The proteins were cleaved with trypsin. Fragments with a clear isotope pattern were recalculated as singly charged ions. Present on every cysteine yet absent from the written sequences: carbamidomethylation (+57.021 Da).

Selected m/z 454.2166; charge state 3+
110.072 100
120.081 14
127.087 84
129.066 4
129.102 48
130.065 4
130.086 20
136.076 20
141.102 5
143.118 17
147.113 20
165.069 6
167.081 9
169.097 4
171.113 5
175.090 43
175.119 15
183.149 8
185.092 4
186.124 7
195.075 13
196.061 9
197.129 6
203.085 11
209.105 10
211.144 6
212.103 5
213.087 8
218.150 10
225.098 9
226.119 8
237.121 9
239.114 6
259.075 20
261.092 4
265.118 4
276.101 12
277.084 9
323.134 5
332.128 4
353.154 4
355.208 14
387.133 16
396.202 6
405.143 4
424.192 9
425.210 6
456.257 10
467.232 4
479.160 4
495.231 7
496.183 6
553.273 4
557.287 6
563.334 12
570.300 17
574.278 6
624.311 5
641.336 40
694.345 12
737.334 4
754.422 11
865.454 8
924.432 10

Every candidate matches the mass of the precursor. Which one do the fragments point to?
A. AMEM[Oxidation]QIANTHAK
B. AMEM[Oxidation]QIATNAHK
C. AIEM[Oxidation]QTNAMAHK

AMEM[Oxidation]QIANTHAK, listed as A. Series b and y, matched ions: 10 for A, 8 for B and 3 for C.

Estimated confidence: 98%
What each peak is: {"y1": 147.113, "y2": 218.150, "y3": 355.208, "y4": 456.257, "y5": 570.300, "y6": 641.336, "y7": 754.422, "b2": 203.085, "b3": 332.128, "b4": 479.160, "y1-H2O": 129.102, "y1-NH3": 130.086, "y5-NH3": 553.273, "y6-NH3": 624.311, "y8-NH3": 865.454, "a2": 175.090, "int. NTH": 353.154, "int. EM[Oxidation]Q-H2O": 387.133, "int. EM[Oxidation]Q": 405.143, "int. ANTH": 424.192, "imm(H)": 110.072}